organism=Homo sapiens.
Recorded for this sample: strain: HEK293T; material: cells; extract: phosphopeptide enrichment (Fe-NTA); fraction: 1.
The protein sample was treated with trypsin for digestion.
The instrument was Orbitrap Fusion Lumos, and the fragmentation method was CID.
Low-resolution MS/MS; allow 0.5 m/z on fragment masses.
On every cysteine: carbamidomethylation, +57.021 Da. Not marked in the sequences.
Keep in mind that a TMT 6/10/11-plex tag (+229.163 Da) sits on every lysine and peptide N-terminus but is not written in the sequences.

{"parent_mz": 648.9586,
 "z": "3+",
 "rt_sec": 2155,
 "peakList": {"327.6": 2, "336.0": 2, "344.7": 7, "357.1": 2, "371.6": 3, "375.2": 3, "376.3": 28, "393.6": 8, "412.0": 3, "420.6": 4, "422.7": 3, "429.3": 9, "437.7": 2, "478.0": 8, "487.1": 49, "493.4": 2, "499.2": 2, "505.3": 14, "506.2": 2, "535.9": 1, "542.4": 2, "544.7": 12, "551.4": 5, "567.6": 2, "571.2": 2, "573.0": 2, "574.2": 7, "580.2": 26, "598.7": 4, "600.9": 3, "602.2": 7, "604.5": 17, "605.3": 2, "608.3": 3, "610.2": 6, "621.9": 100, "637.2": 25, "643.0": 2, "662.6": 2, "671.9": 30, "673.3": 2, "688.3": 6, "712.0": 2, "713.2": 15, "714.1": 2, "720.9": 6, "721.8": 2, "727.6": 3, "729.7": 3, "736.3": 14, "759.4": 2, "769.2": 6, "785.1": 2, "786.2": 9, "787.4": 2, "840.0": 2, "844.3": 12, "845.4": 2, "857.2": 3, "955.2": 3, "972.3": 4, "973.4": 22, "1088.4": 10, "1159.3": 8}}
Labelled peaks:
376.3	y1 +K
505.3	y2 +E
786.2	y4 +NS(+79.97)
393.6	y4++
857.2	y5 +A
429.3	y5++
972.3	y6 +D
551.4	y7++ +E
729.7	y10++ +PEM
713.2	b4
844.3	b5 +M
973.4	b6 +E
1088.4	b7 +D
544.7	b7++
1159.3	b8 +A
580.2	b8++
637.2	b9++ +N
574.2	y3-H3PO4
688.3	y4-H3PO4
769.2	y4-NH3
344.7	y4-H3PO4++
759.4	y5-H3PO4
437.7	y6-H3PO4++
571.2	b8-H2O++
671.9	b10-H3PO4++
736.3	b11-H3PO4++
643.0	precursor-H2O+++
506.2	y2 isotope
714.1	b4 isotope
787.4	y4 isotope
845.4	b5 isotope
Call: EQPEMEDANS(+79.97)EK
Confidence: 0.99
Modified residues: phosphorylation on S10
Monoisotopic mass: 1943.8589 Da
Intensity explained: 54%
Protein: Serine/threonine-protein kinase PRP4 homolog (PRP4K, Q13523)
Residues: 11-22
Neutral mass: 1943.854 Da
Order taken from the database: E1-Q2, P3-E4